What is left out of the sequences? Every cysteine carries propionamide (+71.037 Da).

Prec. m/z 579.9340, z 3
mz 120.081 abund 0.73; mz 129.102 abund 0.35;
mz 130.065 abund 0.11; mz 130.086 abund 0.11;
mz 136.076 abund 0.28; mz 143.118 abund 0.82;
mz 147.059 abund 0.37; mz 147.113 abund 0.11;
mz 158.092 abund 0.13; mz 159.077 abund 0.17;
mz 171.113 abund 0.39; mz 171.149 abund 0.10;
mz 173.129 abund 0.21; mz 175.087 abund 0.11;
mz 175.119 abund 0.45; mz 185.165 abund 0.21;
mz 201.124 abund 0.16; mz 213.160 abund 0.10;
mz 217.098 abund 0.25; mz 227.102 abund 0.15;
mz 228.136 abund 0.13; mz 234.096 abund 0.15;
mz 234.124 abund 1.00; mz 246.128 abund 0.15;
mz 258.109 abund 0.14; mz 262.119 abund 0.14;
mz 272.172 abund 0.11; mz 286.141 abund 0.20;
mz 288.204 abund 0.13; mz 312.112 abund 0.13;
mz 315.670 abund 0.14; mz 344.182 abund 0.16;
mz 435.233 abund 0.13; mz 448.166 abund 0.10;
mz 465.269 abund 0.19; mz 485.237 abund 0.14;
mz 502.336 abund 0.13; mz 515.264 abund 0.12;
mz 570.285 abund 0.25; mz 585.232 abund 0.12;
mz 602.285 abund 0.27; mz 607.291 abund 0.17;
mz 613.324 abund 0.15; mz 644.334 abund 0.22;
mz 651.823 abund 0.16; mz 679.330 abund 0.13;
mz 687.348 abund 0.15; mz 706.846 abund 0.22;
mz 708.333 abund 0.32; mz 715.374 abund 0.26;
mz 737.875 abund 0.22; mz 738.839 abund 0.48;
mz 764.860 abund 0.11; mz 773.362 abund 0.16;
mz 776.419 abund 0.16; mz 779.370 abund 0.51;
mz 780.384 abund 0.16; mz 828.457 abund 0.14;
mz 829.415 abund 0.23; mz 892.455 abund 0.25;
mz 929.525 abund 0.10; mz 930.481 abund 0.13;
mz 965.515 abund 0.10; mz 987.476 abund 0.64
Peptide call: NFCVCHLATGDM[Oxidation]LR [99%]
PTMs: oxidation on M12
Chemical formula: C72H116N22O22S3
Monoisotopic mass: 1736.7797 Da
Precursor mass error: +0.3 ppm
Matched intensity: 43%
Protein: Adenylate kinase 2, mitochondrial (AK2, P08166)
Protein positions: 40-53
Protein's organism: Bos taurus
Observed mass: 1736.780 Da
Order not fixed by the main ion series: N1-F2, G10-D11
Peak labels: 234.124 a2 | 120.081 immonium F | 779.370 y7 | 738.839 y12++ | 175.119 y1 | 708.333 y6 | 602.285 y10++ | 715.374 y7-CH4SO | 570.285 y10-CH4SO++ | 892.455 y8 | 644.334 y6-CH4SO | 706.846 y12-CH4SO++ | 607.291 y5 | 651.823 y11++ | 262.119 b2 | 828.457 y8-CH4SO | 288.204 y2 | 158.092 y1-NH3 | 435.233 y3 | 515.264 y9++ | 965.515 y9-CH4SO | 448.166 internal CVC

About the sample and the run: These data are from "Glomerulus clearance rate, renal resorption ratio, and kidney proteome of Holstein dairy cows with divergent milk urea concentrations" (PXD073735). The biological material was derived from Bos taurus. Conditions of this sample: strain: German Holstein; material: kidney cortex and medulla; medium: total mixed ration, 15% crude protein. The enzyme used for digestion was trypsin. Mass spectrometer used: Q Exactive HF.